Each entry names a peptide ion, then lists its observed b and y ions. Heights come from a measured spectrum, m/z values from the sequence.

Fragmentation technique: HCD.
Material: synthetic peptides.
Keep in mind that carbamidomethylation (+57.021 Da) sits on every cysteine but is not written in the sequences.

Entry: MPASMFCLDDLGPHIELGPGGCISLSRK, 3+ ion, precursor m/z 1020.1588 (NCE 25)
(147.113 8) <y1>,(229.101 24) <b2>,(300.138 88) <b3>,(387.170 56) <b4>,(390.246 13) <y3>,(518.210 29) <b5>,(537.790 18) <y10^2>,(566.301 17) <y11^2>,(665.279 23) <b6>,(687.364 11) <y13^2>
(786.836 32) <b14^2>,(825.309 11) <b7>,(843.378 23) <b15^2>,(860.962 37) <y16^2>,(889.473 62) <y17^2>,(907.899 33) <b16^2>,(920.498 13) <y8>,(946.015 100) <y18^2>,(964.441 33) <b17^2>,(1003.528 54) <y19^2>
(1061.042 42) <y20^2>,(1074.572 52) <y10>,(1117.583 64) <y21^2>,(1131.594 78) <y11>,(1168.447 31) <b10>,(1197.599 91) <y22^2>,(1244.678 23) <y12>,(1271.133 94) <y23^2>,(1336.653 54) <y24^2>,(1373.721 52) <y13>
(1380.169 53) <y25^2>,(1464.214 17) <y27^2>,(1486.805 15) <y14>

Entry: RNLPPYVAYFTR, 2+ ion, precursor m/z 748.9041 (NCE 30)
(175.119 65) <y1>,(271.151 11) <b2>,(384.235 34) <b3>,(420.740 22) <b7^2>,(456.259 22) <b8^2>,(508.764 6) <y8^2>,(557.290 39) <y9^2>,(586.298 9) <y4>,(741.404 20) <b6>,(840.473 11) <b7>
(911.510 42) <b8>,(1016.520 23) <y8>,(1074.573 30) <b9>,(1113.573 100) <y9>,(1221.641 22) <b10>,(1226.657 25) <y10>,(1322.689 24) <b11>,(1340.700 43) <y11>

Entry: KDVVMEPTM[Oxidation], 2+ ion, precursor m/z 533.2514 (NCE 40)
(166.053 100) <y1>,(244.129 27) <b2>,(267.101 55) <y2>,(343.198 25) <b3>,(364.154 56) <y3>,(442.266 16) <b4>,(493.196 1) <y4>,(573.307 10) <b5>,(702.349 15) <b6>,(799.402 2) <b7>
(900.450 1) <b8>

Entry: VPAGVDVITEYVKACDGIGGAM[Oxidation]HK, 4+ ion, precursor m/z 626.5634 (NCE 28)
(147.113 11) <y1>,(197.128 17) <b2>,(268.166 5) <b3>,(280.136 6) <y5^2>,(284.172 5) <y2>,(308.647 44) <y6^2>,(325.187 8) <b4>,(365.189 5) <y7^2>,(393.700 9) <y8^2>,(424.255 8) <b5>
(431.207 9) <y3>,(508.243 6) <y14^3>,(539.282 26) <b6>,(559.266 13) <y5>,(566.747 5) <y11^2>,(584.940 18) <y16^3>,(616.287 100) <y6>,(630.795 12) <y12^2>,(638.351 44) <b7>,(680.329 20) <y13^2>
(751.435 18) <b8>,(761.861 28) <y14^2>,(769.708 9) <y22^3>,(786.380 11) <b23^3>,(786.393 11) <y8>,(801.913 8) <b15^2>,(802.059 12) <y23^3>,(826.382 16) <y15^2>,(876.906 46) <y16^2>,(887.938 19) <b17^2>
(933.448 11) <y17^2>,(981.525 9) <b10>

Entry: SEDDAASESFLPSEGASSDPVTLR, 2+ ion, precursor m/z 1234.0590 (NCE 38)
(175.119 10) <y1>,(217.082 7) <b2>,(288.203 3) <y2>,(332.109 4) <b3>,(389.251 3) <y3>,(447.136 5) <b4>,(488.319 1) <y4>,(518.173 4) <b5>,(585.372 100) <y5>,(589.210 3) <b6>
(676.242 1) <b7>,(700.399 1) <y6>,(787.431 1) <y7>,(805.285 1) <b8>,(874.463 2) <y8>,(892.317 1) <b9>,(945.500 1) <y9>,(1002.521 6) <y10>,(1131.564 1) <y11>,(1218.596 2) <y12>
(1315.649 27) <y13>,(1428.733 4) <y14>,(1575.801 2) <y15>,(1662.833 2) <y16>,(1791.876 1) <y17>,(1878.908 1) <y18>

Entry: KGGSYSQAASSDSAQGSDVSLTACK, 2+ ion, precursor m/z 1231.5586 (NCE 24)
(307.143 41) <y2>,(378.181 47) <y3>,(479.228 59) <y4>,(493.241 23) <b5>,(592.312 24) <y5>,(679.344 70) <y6>,(708.331 36) <b7>,(778.413 52) <y7>,(850.405 66) <b9>,(893.440 22) <y8>
(937.437 36) <b10>,(1024.469 16) <b11>,(1037.493 22) <y10>,(1139.000 37) <y23^2>,(1139.496 100) <b12>,(1165.552 17) <y11>,(1167.511 100) <y24^2>,(1297.566 20) <b14>,(1323.621 66) <y13>,(1525.680 17) <y15>
(1612.712 30) <y16>,(1683.749 35) <y17>,(1684.704 39) <b18>,(1754.786 19) <y18>,(1783.773 28) <b19>

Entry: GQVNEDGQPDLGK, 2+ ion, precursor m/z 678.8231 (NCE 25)
(147.113 35) <y1>,(186.087 100) <b2>,(204.134 38) <y2>,(285.156 39) <b3>,(317.218 13) <y3>,(399.199 12) <b4>,(528.241 20) <b5>,(529.298 87) <y5>,(536.749 13) <y10^2>,(586.283 40) <y11^2>
(643.268 24) <b6>,(714.378 26) <y7>,(828.348 49) <b8>,(958.448 26) <y9>,(1072.491 62) <y10>,(1171.559 35) <y11>

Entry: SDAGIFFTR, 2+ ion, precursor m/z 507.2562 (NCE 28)
(175.119 3) <y1>,(203.066 34) <b2>,(274.103 11) <b3>,(276.167 4) <y2>,(285.655 1) <y4^2>,(331.125 25) <b4>,(342.197 2) <y5^2>,(370.708 1) <y6^2>,(406.227 2) <y7^2>,(423.235 17) <y3>
(444.209 8) <b5>,(570.303 100) <y4>,(591.277 1) <b6>,(683.388 16) <y5>,(738.346 1) <b7>,(740.409 46) <y6>,(811.446 37) <y7>,(926.473 3) <y8>

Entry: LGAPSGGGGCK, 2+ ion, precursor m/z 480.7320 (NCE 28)
(147.113 1) <y1>,(171.113 28) <b2>,(242.150 13) <b3>,(307.143 1) <y2>,(311.634 1) <y7^2>,(339.203 1) <b4>,(360.161 100) <y8^2>,(364.165 1) <y3>,(395.679 17) <y9^2>,(421.186 1) <y4>
(424.190 1) <y10^2>,(426.235 1) <b5>,(478.208 2) <y5>,(483.256 1) <b6>,(535.229 10) <y6>,(622.261 18) <y7>,(719.314 55) <y8>,(790.351 5) <y9>,(814.351 1) <b10>,(847.373 18) <y10>

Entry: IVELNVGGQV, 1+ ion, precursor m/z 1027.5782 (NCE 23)
(213.160 3) <b2>,(246.145 2) <y2>,(342.202 9) <b3>,(360.188 4) <y4>,(455.286 8) <b4>,(459.256 21) <y5>,(569.329 46) <b5>,(573.299 39) <y6>,(668.398 100) <b6>,(686.383 24) <y7>
(725.419 21) <b7>,(782.441 15) <b8>,(815.426 18) <y8>,(910.499 57) <b9>

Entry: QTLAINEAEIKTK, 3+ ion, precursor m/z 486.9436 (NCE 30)
(147.113 76) <y1>,(230.114 26) <b2>,(248.160 39) <y2>,(343.198 9) <b3>,(345.213 32) <y6^2>,(376.255 36) <y3>,(414.235 26) <b4>,(466.756 97) <y8^2>,(489.340 60) <y4>,(523.298 75) <y9^2>
(558.817 84) <y10^2>,(606.335 14) <b11^2>,(615.359 36) <y11^2>,(618.382 82) <y5>,(665.882 14) <y12^2>,(689.419 100) <y6>,(818.462 35) <y7>,(932.505 60) <y8>

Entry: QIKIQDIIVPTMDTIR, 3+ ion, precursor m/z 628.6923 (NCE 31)
(175.119 4) <y1>,(242.150 1) <b2>,(363.711 4) <b6^2>,(389.251 7) <y3>,(417.213 26) <y7^2>,(420.253 9) <b7^2>,(466.747 3) <y8^2>,(476.795 1) <b8^2>,(483.329 1) <b4>,(635.318 8) <y5>
(726.414 12) <b6>,(736.366 13) <y6>,(833.419 100) <y7>,(839.499 18) <b7>,(932.487 15) <y8>,(952.583 9) <b8>,(1045.571 6) <y9>